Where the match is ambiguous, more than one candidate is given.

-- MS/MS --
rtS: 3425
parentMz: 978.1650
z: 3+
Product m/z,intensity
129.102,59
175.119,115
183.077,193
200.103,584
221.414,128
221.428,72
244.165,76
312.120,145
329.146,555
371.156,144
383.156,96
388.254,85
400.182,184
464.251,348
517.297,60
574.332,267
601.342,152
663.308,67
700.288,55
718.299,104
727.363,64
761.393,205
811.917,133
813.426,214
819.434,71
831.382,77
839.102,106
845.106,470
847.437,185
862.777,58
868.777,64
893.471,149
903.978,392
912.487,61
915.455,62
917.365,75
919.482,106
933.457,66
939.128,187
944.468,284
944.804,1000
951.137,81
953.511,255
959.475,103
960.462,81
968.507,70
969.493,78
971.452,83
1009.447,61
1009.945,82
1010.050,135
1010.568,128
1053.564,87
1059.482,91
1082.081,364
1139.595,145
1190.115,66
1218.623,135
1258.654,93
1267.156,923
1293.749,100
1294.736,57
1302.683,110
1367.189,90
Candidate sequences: {"AQEAPGTN(+0.98)GSLVLATPGAGARPEPDSLQAR": 0.99}
Monoisotopic mass: 2931.4686 Da
Explained intensity: 51%
Backbone bonds with an ion: 17 of 29
From protein: Multimerin-2 (MMRN2, Q9H8L6)
Position in protein: 343-372
Peak labels: y26++ = 1267.156, b2+ = 200.103, b3+ = 329.146, y18++ = 903.978, y22++ = 1082.081, y5+ = 574.332, y19++ = 953.511, y15++ = 761.393, b2-NH3+ = 183.077, y17++ = 847.437, b4+ = 400.182, b3-NH3+ = 312.120, y23++ = 1139.595, int PGTN(+0.98) = 371.156, y20++ = 1010.050, y25++ = 1218.623, y16++ = 811.917, y1+ = 175.119, y27++ = 1302.683, b4-NH3+ = 383.156, y28++ = 1367.189, y21++ = 1053.564, y24++ = 1190.115, y8+ = 915.455

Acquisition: The sample material stems from Homo sapiens. Sample details: material: bladder tissue; method: LC-MS/MS, Q Exactive HF. The proteins were cleaved with trypsin. Ions fragmented via HCD.